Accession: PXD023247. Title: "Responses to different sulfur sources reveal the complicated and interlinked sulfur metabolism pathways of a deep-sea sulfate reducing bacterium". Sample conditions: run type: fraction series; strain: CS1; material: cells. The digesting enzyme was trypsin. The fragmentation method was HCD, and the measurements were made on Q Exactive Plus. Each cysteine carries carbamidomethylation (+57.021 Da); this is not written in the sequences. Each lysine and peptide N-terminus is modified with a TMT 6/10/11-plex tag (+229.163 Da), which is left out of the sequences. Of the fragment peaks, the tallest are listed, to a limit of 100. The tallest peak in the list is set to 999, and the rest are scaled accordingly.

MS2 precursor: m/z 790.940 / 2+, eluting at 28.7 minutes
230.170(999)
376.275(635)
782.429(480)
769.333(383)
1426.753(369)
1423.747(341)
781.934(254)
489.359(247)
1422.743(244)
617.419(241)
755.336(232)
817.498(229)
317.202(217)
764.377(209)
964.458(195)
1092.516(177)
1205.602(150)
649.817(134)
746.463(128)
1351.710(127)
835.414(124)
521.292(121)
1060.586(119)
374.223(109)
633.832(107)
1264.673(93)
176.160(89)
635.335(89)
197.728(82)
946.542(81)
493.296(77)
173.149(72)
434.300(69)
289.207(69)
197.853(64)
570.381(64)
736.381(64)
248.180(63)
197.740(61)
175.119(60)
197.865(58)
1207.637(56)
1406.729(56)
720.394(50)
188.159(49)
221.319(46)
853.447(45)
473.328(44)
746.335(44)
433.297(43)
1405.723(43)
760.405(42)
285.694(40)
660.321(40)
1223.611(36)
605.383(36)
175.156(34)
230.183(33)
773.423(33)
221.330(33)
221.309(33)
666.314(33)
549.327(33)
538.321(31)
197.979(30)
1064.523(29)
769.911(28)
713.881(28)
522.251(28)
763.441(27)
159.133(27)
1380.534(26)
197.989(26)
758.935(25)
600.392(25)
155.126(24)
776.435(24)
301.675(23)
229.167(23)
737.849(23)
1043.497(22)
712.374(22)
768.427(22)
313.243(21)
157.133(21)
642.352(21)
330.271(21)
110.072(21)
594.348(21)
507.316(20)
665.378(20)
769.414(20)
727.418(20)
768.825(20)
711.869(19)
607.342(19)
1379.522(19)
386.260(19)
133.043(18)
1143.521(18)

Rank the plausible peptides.
#1 SGFNEAEQLK | 99%

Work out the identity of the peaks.
230.170 -> intact tag | 289.207 -> a1 | 317.202 -> b1 | 374.223 -> b2 | 376.275 -> y1 | 489.359 -> y2 | 493.296 -> a3 | 521.292 -> b3 | 600.392 -> y3-NH3 | 607.342 -> a4 | 617.419 -> y3 | 635.335 -> b4 | 736.381 -> a5 | 746.463 -> y4 | 764.377 -> b5 | 781.934 -> precursor-H2O^2 | 782.429 -> precursor-NH3^2 | 817.498 -> y5 | 835.414 -> b6 | 946.542 -> y6 | 964.458 -> b7 | 1060.586 -> y7 | 1064.523 -> a8 | 1092.516 -> b8 | 1205.602 -> b9 | 1264.673 -> y9

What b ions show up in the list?
b1, b2, b3, b4, b5, b6, b7, b8 and b9.

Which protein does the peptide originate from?
Tetratricopeptide repeat protein (E8L03_09175, A0ABX6NEQ6), residues 229 to 238 (other genes whose proteins hold it: 1).

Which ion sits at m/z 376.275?
m/z 376.275 = y1; the last residue (K), charge 1+.

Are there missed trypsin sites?
Missed cleavages: none.